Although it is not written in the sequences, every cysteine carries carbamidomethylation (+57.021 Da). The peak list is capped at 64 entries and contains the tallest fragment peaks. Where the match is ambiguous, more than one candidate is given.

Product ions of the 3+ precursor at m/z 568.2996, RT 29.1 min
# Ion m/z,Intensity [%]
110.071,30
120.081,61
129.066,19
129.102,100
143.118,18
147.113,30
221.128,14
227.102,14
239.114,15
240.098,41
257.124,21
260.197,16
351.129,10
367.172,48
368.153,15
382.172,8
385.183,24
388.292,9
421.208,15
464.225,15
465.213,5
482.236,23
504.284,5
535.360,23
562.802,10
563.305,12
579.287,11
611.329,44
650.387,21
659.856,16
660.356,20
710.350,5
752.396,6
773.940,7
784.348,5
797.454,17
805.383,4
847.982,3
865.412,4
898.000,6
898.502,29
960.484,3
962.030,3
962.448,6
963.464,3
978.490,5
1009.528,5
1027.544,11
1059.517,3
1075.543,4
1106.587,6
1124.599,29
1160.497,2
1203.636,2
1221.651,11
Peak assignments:
- 147.11: y1
- 260.20: y2
- 388.29: y3
- 535.36: y4
- 650.39: y5
- 797.45: y6
- 898.50: y7
- 1027.54: y8
- 1124.60: y9
- 562.80: y9++
- 1221.65: y10
- 611.33: y10++
- 659.86: y11++
- 257.12: b2
- 385.18: b3
- 482.24: b4
- 579.29: b5
- 805.38: b7
- 129.10: y1-H2O
- 1009.53: y8-H2O
- 1106.59: y9-H2O
- 1203.64: y10-H2O
- 239.11: b2-H2O
- 240.10: b2-NH3
- 367.17: b3-H2O
- 368.15: b3-NH3
- 464.23: b4-H2O
- 465.21: b4-NH3
- 227.10: internal-PE
- 421.21: internal-PPPE
- 504.28: internal-DFKI
- 120.08: immonium F
- 563.31: y9++ isotope
- 660.36: y11++ isotope
Leading candidate: QQQPPPETFDFKIK (prob. 99%)
Modifications: none | Elemental formula: C79H119N19O23 | Precursor mass error: +2.6 ppm | Bond coverage: 12 of 13 | Source protein: Dynactin subunit 1 (DCTN1, Q14203) | Protein positions: 545-558 | Observed mass: 1701.877 Da | Order not fixed by the main ion series: none

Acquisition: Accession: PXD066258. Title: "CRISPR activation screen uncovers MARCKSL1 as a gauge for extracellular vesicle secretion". In terms of species, the sample is from Homo sapiens. Digestion of the proteins employed trypsin. MS2 fragmentation method: HCD.